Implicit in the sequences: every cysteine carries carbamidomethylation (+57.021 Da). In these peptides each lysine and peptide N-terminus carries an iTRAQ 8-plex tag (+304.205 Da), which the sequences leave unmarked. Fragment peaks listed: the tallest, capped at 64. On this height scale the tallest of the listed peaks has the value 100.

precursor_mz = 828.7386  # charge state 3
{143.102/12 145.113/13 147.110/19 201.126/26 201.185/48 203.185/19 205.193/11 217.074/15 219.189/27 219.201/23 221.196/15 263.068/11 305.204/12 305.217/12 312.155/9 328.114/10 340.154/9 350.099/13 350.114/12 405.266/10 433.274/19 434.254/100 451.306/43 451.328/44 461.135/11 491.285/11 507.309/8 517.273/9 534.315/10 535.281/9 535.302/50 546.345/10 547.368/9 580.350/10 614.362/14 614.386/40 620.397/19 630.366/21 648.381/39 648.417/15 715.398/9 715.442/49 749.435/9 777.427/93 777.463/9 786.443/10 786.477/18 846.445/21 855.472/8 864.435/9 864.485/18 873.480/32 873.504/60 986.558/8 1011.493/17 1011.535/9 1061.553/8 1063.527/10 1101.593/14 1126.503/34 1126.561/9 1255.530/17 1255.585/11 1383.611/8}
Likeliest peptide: ETIESM[Oxidation]DEQN[Deamidated]LSATYK [80%]; alternatively ETIESM[Oxidation]DEQNLSATYK as its M+1 isotope [15%]
Deamidation and a 13C precursor both add about 1 Da.
Matched peaks (top candidate):
{143.102/12(unknown) 145.113/13(unknown) 147.110/19(unknown) 201.126/26(unknown) 201.185/48(unknown) 203.185/19(unknown) 205.193/11(unknown) 217.074/15(unknown) 219.189/27(unknown) 219.201/23(unknown) 221.196/15(unknown) 263.068/11(internal-M[Oxidation]D) 305.204/12(unknown) 305.217/12(unknown) 312.155/9(unknown) 328.114/10(unknown) 340.154/9(unknown) 350.099/13(internal-SM[Oxidation]D) 350.114/12(unknown) 405.266/10(unknown) 433.274/19(unknown) 434.254/100(b_1) 451.306/43(unknown) 451.328/44(unknown) 461.135/11(unknown) 491.285/11(unknown) 507.309/8(a_2) 517.273/9(unknown) 534.315/10(unknown) 535.281/9(unknown) 535.302/50(b_2) 546.345/10(unknown) 547.368/9(unknown) 580.350/10(unknown) 614.362/14(unknown) 614.386/40(y_2) 620.397/19(a_3) 630.366/21(b_3-H2O) 648.381/39(b_3) 648.417/15(unknown) 715.398/9(unknown) 715.442/49(y_3) 749.435/9(a_4) 777.427/93(b_4) 777.463/9(unknown) 786.443/10(unknown) 786.477/18(y_4) 846.445/21(b_5-H2O) 855.472/8(y_5-H2O) 864.435/9(unknown) 864.485/18(unknown) 873.480/32(unknown) 873.504/60(y_5) 986.558/8(unknown) 1011.493/17(b_6) 1011.535/9(unknown) 1061.553/8(unknown) 1063.527/10(unknown) 1101.593/14(y_7) 1126.503/34(b_7) 1126.561/9(unknown) 1255.530/17(unknown) 1255.585/11(b_8) 1383.611/8(b_9)}

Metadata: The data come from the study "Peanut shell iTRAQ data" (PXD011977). Sample origin: Arachis hypogaea. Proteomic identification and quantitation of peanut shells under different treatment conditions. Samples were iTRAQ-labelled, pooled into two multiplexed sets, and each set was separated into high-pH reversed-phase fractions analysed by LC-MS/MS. Recorded for this sample: run type: fraction series; material: shell; extract: high-pH reversed-phase peptide fraction; itraq channels: mixed treatment conditions. Digestion was done with trypsin. Note that the instrument was TripleTOF 5600.